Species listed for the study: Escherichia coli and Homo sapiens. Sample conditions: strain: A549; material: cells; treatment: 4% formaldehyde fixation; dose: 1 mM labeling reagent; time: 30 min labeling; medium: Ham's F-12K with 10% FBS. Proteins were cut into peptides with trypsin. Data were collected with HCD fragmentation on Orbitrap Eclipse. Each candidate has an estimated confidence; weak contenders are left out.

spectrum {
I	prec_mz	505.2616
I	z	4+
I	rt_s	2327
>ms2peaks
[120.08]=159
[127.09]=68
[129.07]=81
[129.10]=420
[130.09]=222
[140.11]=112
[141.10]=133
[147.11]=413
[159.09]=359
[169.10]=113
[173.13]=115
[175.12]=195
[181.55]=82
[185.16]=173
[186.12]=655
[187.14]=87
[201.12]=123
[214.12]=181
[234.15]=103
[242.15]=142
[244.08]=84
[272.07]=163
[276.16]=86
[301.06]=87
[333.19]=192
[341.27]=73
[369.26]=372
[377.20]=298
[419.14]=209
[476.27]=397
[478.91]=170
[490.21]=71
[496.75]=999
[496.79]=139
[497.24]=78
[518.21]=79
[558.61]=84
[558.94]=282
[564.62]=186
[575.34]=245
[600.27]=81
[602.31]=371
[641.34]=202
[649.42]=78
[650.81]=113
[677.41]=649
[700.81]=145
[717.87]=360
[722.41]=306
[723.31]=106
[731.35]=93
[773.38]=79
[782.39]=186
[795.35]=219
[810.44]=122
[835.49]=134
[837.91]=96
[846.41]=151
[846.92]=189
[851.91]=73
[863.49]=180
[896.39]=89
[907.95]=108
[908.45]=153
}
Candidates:
  NVIQEPRPC[Carbamidomethyl]GGPHTAVGTK - good
Modifications: carbamidomethylation on C9
Elemental formula: C85H140N28O27S
Explained intensity: 29%
Bonds covered: 5 of 18
Residues whose order the peaks leave open: N1-V2, P6-T18
Fragment matches: 186.12 = a(2), 129.10 = y(1)-H2O, 147.11 = y(1), 602.31 = y(17)^3+, 717.87 = y(14)^2+, 130.09 = y(1)-NH3, 846.92 = y(16)^2+ isotope, 564.62 = y(16)^3+, 782.39 = y(15)^2+, 214.12 = b(2), 478.91 = y(14)^3+, 846.41 = y(16)^2+, 837.91 = y(16)-NH3^2+, 773.38 = y(15)-H2O^2+
Another precursor seems to contribute: RVLPPNWK, 2+, precursor 505.30. Ions: 333.19 = y(2), 369.26 = b(3), 641.34 = y(5), 677.41 = b(6), 863.49 = b(7)